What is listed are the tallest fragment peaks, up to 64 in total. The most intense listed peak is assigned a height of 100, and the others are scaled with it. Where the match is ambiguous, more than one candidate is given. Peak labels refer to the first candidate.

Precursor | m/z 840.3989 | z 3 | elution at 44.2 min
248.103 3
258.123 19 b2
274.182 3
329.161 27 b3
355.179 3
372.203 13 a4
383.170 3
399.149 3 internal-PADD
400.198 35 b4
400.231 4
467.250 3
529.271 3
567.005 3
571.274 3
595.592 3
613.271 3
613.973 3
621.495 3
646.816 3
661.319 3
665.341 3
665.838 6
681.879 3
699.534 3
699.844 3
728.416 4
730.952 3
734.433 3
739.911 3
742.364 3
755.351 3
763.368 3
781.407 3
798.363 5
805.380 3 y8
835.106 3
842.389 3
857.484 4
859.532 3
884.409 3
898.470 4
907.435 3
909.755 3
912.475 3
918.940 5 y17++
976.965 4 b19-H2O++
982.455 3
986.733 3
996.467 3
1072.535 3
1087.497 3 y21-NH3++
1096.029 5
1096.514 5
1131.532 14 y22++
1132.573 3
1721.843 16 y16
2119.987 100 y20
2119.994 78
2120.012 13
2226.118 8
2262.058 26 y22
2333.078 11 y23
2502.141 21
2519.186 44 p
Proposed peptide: WAAAPADDPAFGLFHFANAGETSR (highly likely, 90%)
Mods: none
Mass error: +3.3 ppm
Matched intensity: 54%
Bonds covered: 7 of 23
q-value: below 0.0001
Source protein: dTDP-4-dehydrorhamnose reductase (CCNA_03730, A0A0H3CFS1)

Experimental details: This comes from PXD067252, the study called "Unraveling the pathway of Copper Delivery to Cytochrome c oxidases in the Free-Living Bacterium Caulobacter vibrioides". Organism of origin: Caulobacter vibrioides NA1000. Sample details: strain: NA1000; material: whole cells. Digest: trypsin. The data come from timsTOF Pro.